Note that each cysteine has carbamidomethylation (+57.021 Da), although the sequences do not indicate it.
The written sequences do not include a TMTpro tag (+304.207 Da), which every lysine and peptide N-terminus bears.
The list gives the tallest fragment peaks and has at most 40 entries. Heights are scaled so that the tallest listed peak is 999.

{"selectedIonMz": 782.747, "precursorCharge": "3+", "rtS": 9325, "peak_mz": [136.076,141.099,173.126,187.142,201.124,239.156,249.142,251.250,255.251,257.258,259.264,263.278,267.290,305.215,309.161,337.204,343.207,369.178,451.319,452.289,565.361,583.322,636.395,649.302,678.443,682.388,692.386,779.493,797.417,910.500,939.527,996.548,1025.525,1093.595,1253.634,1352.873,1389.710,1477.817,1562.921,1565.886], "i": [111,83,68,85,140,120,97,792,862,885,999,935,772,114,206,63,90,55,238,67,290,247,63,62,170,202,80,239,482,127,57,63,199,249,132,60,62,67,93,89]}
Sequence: FMVDIDLDPGCTLNK - confident
Share of listed intensity explained: 29%; Backbone bonds with an ion: 12 of 14; Precursor neutral mass: 2345.219 Da
Fragment assignments: 305.215: tag ion | 451.319: y1 | 565.361: y2 | 583.322: b2 | 678.443: y3 | 682.388: b3 | 779.493: y4 | 797.417: b4 | 910.500: b5 | 939.527: y5 | 996.548: y6 | 1025.525: b6 | 1093.595: y7 | 1253.634: b8 | 1389.710: b10-H2O

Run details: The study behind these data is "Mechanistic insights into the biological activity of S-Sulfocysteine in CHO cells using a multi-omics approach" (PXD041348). The sample comes from Cricetulus griseus. Experimental condition: run type: fraction series; strain: CHO-K1 GS; material: cells; extract: tryptic peptides, high pH reversed-phase fraction; fraction: fraction 3. For digestion, trypsin was used. Spectra were acquired on timsTOF Pro.